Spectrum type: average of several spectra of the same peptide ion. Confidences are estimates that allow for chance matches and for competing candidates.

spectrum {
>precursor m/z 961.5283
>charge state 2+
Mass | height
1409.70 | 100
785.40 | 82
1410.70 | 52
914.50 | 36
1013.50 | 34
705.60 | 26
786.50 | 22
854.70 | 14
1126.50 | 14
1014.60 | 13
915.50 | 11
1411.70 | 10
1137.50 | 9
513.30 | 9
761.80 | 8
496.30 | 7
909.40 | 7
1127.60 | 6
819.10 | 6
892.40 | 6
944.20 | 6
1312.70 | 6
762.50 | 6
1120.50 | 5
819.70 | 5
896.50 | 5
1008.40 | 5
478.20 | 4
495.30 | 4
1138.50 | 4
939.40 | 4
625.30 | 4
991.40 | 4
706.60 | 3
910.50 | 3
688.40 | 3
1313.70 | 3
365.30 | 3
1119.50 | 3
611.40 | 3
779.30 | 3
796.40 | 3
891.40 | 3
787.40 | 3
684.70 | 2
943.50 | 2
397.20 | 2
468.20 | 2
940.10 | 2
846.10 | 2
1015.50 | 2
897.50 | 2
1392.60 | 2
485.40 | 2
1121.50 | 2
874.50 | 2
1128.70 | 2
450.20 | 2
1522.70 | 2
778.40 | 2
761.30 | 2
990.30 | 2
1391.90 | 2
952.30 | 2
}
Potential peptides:
#1 TLANLPWIVEPGQEAKR - very high, 99%
Mods: none
Molecular formula: C87H140N24O25
Cleavages seen: 10 of 16
Source protein: Ankyrin repeat and sterile alpha motif domain-containing protein 1B (Anks1b, P0C6S7)
Location: 1233-1249
Organism: Rattus norvegicus
Fragment ions: y12 = 1409.70 | y7 = 785.40 | y12 iso1 = 1410.70 | y8 = 914.50 | y9 = 1013.50 | y12^2+ = 705.60 | y7 iso1 = 786.50 | y15^2+ = 854.70 | y10 = 1126.50 | y9 iso1 = 1014.60 | y8 iso1 = 915.50 | b10 = 1137.50 | b5 = 513.30 | y13^2+ = 761.80 | b5-NH3 = 496.30 | b8 = 909.40 | y10 iso1 = 1127.60 | y14^2+ = 819.10 | b8-NH3 = 892.40 | y11 = 1312.70 | b10-NH3 = 1120.50 | y8-H2O = 896.50 | b5-H2O = 495.30 | b10 iso1 = 1138.50 | b8 iso1 = 910.50 | y6 = 688.40 | y11 iso1 = 1313.70 | b10-H2O = 1119.50 | b7-NH3 = 779.30 | b7 = 796.40 | b8-H2O = 891.40 | y12-NH3 = 1392.60 | b10-NH3 iso1 = 1121.50 | b7-H2O = 778.40

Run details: Species sampled: Rattus norvegicus. The peptide ions were fragmented by CID. Fragment m/z values are accurate only to about 0.5.